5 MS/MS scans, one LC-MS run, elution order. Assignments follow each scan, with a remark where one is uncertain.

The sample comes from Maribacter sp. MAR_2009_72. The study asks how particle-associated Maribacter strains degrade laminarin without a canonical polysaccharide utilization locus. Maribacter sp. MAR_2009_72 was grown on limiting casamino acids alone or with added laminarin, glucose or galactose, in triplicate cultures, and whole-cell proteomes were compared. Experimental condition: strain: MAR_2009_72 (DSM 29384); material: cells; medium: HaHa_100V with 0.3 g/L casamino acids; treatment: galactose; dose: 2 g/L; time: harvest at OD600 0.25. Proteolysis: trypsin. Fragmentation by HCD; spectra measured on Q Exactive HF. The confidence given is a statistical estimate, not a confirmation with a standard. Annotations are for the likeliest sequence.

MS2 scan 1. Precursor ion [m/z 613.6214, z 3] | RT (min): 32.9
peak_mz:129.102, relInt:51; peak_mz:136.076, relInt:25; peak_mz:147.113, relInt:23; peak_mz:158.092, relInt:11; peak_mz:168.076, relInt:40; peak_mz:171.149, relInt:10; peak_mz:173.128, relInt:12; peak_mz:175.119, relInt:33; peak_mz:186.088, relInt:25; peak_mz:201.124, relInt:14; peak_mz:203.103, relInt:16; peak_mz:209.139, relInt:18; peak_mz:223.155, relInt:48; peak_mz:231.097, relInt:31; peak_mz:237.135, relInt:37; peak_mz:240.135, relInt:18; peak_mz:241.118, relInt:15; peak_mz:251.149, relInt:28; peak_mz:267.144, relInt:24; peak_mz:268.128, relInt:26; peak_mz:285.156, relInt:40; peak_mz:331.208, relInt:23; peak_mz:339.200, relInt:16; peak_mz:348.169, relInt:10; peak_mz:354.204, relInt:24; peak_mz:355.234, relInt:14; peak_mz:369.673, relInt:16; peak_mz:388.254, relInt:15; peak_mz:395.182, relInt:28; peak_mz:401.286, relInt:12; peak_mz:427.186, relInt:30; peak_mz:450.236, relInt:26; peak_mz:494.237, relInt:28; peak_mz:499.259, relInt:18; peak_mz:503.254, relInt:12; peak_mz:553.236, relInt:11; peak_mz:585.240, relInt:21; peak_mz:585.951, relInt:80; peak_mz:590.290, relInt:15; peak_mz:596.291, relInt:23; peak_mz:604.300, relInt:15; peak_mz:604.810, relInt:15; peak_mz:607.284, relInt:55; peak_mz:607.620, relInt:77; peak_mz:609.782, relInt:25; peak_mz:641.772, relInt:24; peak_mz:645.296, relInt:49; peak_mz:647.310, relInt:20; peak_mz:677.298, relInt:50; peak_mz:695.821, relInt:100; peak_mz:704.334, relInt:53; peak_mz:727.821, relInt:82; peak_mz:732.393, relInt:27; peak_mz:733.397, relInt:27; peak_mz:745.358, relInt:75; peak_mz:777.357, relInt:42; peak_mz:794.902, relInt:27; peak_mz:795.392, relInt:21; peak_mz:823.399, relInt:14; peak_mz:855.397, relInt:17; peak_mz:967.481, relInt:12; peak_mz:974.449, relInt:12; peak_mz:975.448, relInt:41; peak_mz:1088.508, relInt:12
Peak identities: 175.119 y1 | 369.673 y5²⁺ | 427.186 y6²⁺ | 585.240 y9²⁺ | 677.298 y11²⁺ | 727.821 y12²⁺ | 777.357 y13²⁺ | 855.397 y15²⁺ | 186.088 b2 | 285.156 b3 | 553.236 y9-CH4SO²⁺ | 645.296 y11-CH4SO²⁺ | 695.821 y12-CH4SO²⁺ | 745.358 y13-CH4SO²⁺ | 823.399 y15-CH4SO²⁺ | 168.076 b2-H2O | 267.144 b3-H2O | 268.128 b3-NH3 | 967.481 b10-H2O | 158.092 a2 | 607.284 precursor-H2O³⁺ | 607.620 precursor-NH3³⁺
Suggested sequence: QGVVTAINSDDREMM[Oxidation]R selected as M+1
How sure: 50%
Close rivals: QGVVTAINSDDREM[Oxidation]MR selected as M+1, 50%
The site of the modification is ambiguous.

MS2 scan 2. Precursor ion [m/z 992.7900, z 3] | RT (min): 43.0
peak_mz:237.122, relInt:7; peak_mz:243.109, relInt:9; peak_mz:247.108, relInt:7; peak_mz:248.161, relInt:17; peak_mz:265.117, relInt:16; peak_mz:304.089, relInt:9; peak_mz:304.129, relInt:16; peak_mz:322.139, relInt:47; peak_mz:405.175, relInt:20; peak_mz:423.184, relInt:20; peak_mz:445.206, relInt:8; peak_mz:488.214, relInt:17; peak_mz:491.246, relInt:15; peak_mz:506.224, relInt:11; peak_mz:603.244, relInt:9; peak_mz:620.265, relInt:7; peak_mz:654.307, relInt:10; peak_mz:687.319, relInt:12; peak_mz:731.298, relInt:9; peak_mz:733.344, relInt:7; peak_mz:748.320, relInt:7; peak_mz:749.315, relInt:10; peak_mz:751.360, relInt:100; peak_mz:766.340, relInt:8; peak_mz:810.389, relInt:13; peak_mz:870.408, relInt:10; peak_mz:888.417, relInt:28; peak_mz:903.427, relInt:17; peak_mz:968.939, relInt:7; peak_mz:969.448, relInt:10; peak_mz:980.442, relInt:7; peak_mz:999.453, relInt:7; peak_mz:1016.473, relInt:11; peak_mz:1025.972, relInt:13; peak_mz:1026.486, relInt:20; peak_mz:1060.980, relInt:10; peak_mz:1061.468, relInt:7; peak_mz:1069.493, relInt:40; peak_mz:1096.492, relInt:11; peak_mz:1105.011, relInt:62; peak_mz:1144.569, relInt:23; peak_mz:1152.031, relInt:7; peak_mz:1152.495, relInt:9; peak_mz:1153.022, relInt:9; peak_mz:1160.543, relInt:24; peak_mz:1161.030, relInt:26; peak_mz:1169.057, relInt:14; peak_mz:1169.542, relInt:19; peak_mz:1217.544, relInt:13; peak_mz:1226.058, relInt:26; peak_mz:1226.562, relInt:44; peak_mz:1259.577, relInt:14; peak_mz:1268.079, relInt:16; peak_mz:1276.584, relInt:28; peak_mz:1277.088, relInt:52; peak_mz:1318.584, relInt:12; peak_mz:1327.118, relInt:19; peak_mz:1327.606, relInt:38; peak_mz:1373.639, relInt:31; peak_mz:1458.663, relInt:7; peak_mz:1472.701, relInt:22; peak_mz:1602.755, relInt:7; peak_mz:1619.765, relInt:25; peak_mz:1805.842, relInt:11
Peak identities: 248.161 y2 | 491.246 y4 | 654.307 y5 | 751.360 y6 | 888.417 y7 | 1016.473 y8 | 1144.569 y9 | 1259.577 y10 | 1373.639 y11 | 687.319 y11²⁺ | 1472.701 y12 | 1619.765 y13 | 810.389 y13²⁺ | 1805.842 y14 | 903.427 y14²⁺ | 968.939 y15²⁺ | 1025.972 y16²⁺ | 1069.493 y17²⁺ | 1105.011 y18²⁺ | 1169.057 y19²⁺ | 1226.058 y20²⁺ | 1276.584 y21²⁺ | 1327.118 y22²⁺ | 322.139 b3 | 423.184 b4 | 766.340 b7 | 1161.030 b20²⁺ | 237.122 y4-H2O²⁺ | 733.344 y6-H2O | 870.408 y7-H2O | 999.453 y8-NH3 | 1602.755 y13-NH3 | 1060.980 y17-NH3²⁺ | 1096.492 y18-NH3²⁺ | 1160.543 y19-NH3²⁺ | 1217.544 y20-NH3²⁺ | 1268.079 y21-NH3²⁺ | 1318.584 y22-NH3²⁺ | 304.129 b3-H2O | 405.175 b4-H2O | 506.224 b5-H2O | 620.265 b6-H2O | 748.320 b7-H2O | 749.315 b7-NH3 | 1152.031 b20-H2O²⁺ | 1152.495 b20-NH3²⁺ | 243.109 int. NQ | 247.108 int. YT-H2O | 265.117 int. YT | 969.448 y15²⁺ isotope | 1226.562 y20²⁺ isotope | 1277.088 y21²⁺ isotope
Suggested sequence: TGYTTNQASNMWFVNDKQHPYNETK selected as M+2
How sure: 99%
Bonds covered: 20 of 24
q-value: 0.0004
Order taken from the database: T1-Y3, N22-E23, T24-K25

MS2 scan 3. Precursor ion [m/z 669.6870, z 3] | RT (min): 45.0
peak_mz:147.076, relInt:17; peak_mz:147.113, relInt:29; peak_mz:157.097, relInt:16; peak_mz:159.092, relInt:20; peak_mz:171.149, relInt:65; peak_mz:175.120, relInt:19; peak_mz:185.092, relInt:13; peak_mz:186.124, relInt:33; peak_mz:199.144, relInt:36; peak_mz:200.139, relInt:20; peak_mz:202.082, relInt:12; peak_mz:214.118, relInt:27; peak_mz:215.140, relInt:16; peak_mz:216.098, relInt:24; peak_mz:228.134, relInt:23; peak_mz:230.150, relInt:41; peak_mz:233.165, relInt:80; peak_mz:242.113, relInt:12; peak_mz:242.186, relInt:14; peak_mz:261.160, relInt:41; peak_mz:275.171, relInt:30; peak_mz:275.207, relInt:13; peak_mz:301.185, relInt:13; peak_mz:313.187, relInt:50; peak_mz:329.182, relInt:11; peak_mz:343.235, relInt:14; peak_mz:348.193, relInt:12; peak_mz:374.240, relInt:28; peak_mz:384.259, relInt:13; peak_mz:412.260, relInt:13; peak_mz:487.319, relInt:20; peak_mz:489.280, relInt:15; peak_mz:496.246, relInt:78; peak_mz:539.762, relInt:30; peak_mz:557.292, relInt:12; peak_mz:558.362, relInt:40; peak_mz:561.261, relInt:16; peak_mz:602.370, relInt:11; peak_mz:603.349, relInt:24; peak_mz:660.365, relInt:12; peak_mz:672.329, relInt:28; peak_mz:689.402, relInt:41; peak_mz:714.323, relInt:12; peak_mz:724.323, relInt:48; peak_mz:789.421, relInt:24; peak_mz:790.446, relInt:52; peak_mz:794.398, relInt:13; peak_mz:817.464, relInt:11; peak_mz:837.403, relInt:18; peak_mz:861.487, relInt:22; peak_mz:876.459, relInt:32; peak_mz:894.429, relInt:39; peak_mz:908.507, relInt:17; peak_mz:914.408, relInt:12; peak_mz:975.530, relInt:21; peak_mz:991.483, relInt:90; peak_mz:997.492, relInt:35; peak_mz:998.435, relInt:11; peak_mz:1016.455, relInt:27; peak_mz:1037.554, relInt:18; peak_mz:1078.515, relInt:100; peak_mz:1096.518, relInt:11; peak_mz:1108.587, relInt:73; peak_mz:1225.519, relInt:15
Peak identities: 147.113 y1 | 374.240 y3 | 487.319 y4 | 558.362 y5 | 689.402 y6 | 790.446 y7 | 861.487 y8 | 975.530 y9 | 199.144 b2 | 313.187 b3 | 412.260 b4 | 242.186 y2-H2O | 171.149 a2 | 384.259 a4 | 216.098 int. TGG
Suggested sequence: VVNVSNTGGTTNATMAINLK selected as M+2
How sure: 98%
Bonds covered: 11 of 19
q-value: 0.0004
Order taken from the database: S5-T11, N18-L19

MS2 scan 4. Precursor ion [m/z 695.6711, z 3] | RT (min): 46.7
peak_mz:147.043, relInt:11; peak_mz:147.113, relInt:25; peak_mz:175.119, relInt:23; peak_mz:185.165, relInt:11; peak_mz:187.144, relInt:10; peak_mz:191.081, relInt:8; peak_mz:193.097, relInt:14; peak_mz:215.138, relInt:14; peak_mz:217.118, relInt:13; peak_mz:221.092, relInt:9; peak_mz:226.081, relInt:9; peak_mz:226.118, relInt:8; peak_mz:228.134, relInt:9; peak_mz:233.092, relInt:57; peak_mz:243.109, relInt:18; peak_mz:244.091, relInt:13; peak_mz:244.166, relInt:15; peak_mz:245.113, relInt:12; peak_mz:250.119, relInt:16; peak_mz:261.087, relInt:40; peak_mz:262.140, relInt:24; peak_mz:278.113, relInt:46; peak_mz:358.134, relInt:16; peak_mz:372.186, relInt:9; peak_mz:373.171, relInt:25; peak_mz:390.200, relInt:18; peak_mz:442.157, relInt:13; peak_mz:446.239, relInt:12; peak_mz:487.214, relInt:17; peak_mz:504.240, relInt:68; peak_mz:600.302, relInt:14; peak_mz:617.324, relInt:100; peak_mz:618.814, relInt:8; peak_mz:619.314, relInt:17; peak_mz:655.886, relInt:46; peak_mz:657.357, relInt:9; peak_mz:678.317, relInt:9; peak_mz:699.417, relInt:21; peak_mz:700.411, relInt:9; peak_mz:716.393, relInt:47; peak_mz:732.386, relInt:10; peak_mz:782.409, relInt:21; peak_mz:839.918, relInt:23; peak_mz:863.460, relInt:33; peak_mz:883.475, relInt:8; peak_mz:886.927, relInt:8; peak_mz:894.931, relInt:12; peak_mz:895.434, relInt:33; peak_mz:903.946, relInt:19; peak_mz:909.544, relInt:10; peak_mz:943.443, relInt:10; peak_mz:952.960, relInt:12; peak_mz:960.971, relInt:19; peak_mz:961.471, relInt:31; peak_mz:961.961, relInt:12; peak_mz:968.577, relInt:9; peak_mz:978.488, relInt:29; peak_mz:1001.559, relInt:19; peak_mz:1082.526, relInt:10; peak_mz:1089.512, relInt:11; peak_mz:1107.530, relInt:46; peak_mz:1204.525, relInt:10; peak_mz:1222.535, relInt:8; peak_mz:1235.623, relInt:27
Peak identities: 147.113 y1 | 262.140 y2 | 390.200 y3 | 504.240 y4 | 617.324 y5 | 716.393 y6 | 863.460 y7 | 978.488 y8 | 1107.530 y9 | 1235.623 y10 | 782.409 y13²⁺ | 839.918 y14²⁺ | 903.946 y15²⁺ | 960.971 y16²⁺ | 278.113 b2 | 245.113 y2-NH3 | 372.186 y3-H2O | 373.171 y3-NH3 | 487.214 y4-NH3 | 600.302 y5-NH3 | 1089.512 y9-H2O | 895.434 y15-NH3²⁺ | 261.087 b2-NH3 | 250.119 a2 | 187.144 int. TL-CO | 215.138 int. TL | 228.134 int. LN | 243.109 int. NQ | 244.091 int. QD | 358.134 int. NQD | 961.471 y16²⁺ isotope
Suggested sequence: YNQDNTLKEDFVLNQDK selected as M+1
How sure: 99%
Bonds covered: 14 of 16
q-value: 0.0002
Order taken from the database: N5-L7

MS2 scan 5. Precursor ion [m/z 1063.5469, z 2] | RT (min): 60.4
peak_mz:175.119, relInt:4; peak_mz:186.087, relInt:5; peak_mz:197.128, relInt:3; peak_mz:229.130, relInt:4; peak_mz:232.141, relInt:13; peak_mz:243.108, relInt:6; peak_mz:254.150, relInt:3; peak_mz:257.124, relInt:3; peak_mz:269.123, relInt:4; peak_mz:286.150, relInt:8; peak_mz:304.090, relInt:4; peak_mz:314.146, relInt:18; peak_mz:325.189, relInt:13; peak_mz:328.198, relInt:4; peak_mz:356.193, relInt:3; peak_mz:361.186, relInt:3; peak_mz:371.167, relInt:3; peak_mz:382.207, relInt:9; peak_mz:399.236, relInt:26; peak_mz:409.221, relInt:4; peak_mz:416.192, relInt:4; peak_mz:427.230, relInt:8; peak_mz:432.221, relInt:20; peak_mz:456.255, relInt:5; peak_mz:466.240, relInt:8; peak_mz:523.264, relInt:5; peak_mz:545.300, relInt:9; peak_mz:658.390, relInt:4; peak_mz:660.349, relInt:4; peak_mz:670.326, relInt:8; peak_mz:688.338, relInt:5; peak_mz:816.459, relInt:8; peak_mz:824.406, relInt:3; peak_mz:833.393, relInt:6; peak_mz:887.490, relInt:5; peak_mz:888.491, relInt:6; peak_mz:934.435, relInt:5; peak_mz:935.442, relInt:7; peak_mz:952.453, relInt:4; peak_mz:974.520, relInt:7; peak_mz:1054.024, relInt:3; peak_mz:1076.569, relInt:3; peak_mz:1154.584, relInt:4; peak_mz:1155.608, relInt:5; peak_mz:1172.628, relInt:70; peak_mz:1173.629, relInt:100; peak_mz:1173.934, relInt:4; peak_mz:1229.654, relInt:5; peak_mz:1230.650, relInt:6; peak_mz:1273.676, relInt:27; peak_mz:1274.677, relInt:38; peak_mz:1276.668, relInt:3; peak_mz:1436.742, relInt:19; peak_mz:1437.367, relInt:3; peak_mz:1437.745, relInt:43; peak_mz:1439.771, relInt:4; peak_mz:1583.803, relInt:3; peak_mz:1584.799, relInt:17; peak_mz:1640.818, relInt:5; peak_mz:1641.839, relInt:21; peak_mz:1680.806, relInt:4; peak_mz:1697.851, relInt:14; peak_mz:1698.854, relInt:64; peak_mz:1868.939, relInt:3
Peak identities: 175.119 y1 | 232.141 y2 | 361.186 y3 | 432.221 y4 | 545.300 y5 | 658.390 y6 | 816.459 y8 | 887.490 y9 | 974.520 y10 | 1172.628 y12 | 1273.676 y13 | 1436.742 y14 | 1583.803 y15 | 1640.818 y16 | 1697.851 y17 | 186.087 b3 | 257.124 b4 | 314.146 b5 | 427.230 b6 | 688.338 b9 | 952.453 b11 | 1155.608 y12-NH3 | 1680.806 y17-NH3 | 409.221 b6-H2O | 466.240 b7-H2O | 523.264 b8-H2O | 670.326 b9-H2O | 833.393 b10-H2O | 934.435 b11-H2O | 229.130 a4 | 286.150 a5 | 399.236 a6 | 660.349 a9 | 1054.024 precursor-NH3²⁺ | 243.108 int. GGAG | 888.491 y9 isotope | 935.442 b11-H2O isotope | 1173.629 y12 isotope | 1274.677 y13 isotope | 1437.745 y14 isotope | 1584.799 y15 isotope | 1698.854 y17 isotope
Suggested sequence: AGGAGIGGFYTPTSAGTLIAEGR selected as M+2
How sure: 99%
Bonds covered: 18 of 22
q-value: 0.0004
Order taken from the database: A1-G3, P12-T13, G16-T17